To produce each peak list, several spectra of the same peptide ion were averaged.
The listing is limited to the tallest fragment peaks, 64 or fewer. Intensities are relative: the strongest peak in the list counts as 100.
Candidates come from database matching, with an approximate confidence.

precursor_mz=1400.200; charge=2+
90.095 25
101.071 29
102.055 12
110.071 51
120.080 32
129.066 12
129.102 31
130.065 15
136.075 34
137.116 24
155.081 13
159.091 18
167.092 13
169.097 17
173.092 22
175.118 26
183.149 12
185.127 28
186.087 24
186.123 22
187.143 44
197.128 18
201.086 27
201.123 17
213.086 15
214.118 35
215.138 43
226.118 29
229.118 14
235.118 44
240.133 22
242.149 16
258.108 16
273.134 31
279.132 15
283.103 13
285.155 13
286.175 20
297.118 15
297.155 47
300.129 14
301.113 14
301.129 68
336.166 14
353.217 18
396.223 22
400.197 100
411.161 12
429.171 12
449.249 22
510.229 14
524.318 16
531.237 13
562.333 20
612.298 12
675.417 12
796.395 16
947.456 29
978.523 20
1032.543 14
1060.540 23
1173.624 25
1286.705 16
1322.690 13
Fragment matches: y1 +R (175.118), y8 (978.523), y11 +KTD (1322.690), b2 +NW (301.129), b3 +V (400.197), b4 +M (531.237), b9-18 (1060.540), a2 (273.134), E immonium (102.055), H immonium (110.071), F immonium (120.080), W immonium (159.091)
Suggested sequence: NWVMIPHVTHFDKTDITELEAFR (prob. 90%)
Modifications: none; Backbone bonds with an ion: 6 of 22; Protein match: Dihydrolipoyllysine-residue acetyltransferase component of pyruvate dehydrogenase complex (aceF, P06959); Protein positions: 419-441; Species: Escherichia coli; Residues whose order the peaks leave open: N1-W2, I5-D12, K13-D15, I16-F22

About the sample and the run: Sample origin: Escherichia coli. Note that fragmentation was by HCD.